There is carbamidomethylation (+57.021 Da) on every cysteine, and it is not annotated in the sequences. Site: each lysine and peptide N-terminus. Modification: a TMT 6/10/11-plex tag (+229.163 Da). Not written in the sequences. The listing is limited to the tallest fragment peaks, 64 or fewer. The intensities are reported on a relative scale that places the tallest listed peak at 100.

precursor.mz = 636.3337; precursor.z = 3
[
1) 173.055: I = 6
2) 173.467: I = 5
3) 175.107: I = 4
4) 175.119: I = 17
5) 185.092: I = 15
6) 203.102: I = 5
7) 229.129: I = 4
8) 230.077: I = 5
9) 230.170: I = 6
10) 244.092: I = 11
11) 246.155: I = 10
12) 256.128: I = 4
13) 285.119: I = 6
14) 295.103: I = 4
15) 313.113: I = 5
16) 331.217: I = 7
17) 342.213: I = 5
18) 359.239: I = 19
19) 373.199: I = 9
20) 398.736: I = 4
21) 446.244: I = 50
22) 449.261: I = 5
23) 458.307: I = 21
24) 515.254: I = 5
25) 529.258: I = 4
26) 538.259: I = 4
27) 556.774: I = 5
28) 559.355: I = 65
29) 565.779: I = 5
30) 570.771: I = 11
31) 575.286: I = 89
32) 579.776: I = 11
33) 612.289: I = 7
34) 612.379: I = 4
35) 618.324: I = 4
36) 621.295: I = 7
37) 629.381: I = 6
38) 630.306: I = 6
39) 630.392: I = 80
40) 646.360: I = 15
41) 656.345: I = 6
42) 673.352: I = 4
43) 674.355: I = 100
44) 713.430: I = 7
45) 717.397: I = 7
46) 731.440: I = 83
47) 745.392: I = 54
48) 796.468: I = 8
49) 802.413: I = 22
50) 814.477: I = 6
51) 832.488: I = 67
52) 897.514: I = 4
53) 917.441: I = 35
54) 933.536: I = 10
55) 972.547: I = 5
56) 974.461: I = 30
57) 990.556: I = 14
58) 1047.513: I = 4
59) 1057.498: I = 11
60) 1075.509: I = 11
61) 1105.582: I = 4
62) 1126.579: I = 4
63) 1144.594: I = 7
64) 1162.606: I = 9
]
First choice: TN(deam)EVAGDGTTTATVLAR
Conf.: almost certain, 99%
Modified residues: deamidation on N2
Chemical formula: C76[13C]4H136N21[15N]O31
Explained intensity: 87%
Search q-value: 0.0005
Taxon: Chaetomium thermophilum
Residues whose order the peaks leave open: none
Peaks accounted for: 173.055 -> GD internal, 175.107 -> TT-CO internal, 175.119 -> y1, 185.092 -> TT-H2O internal, 203.102 -> TT internal, 229.129 -> y2-NH3, 230.077 -> GDG internal, 230.170 -> cleaved tag, 244.092 -> AGD internal, 246.155 -> y2, 331.217 -> b1, 342.213 -> y3-NH3, 359.239 -> y3, 446.244 -> b2, 458.307 -> y4, 559.355 -> y5, 575.286 -> b3, 612.379 -> y6-H2O, 630.392 -> y6, 646.360 -> a4, 656.345 -> b4-H2O, 674.355 -> b4, 713.430 -> y7-H2O, 717.397 -> a5, 731.440 -> y7, 745.392 -> b5, 802.413 -> b6, 814.477 -> y8-H2O, 832.488 -> y8, 917.441 -> b7, 933.536 -> y9, 972.547 -> y10-H2O, 974.461 -> b8, 990.556 -> y10, 1047.513 -> a9, 1057.498 -> b9-H2O, 1075.509 -> b9, 1105.582 -> y11, 1144.594 -> y12-H2O, 1162.606 -> y12

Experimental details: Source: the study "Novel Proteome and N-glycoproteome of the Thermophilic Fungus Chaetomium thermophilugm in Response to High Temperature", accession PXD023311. The specimen is from Thermochaetoides thermophila. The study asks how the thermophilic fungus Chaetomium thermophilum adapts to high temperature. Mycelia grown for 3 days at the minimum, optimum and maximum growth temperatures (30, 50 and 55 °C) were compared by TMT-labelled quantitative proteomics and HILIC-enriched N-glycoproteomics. Sample conditions: strain: CGMCC 3.17990; material: mycelium; medium: CCM medium; time: 3 days growth; temperature: 30, 50 and 55 °C mixed in one TMT set; fraction: 4. Enzymatic digestion was performed using trypsin. Fragment spectra were generated by HCD and measured on Q Exactive Plus.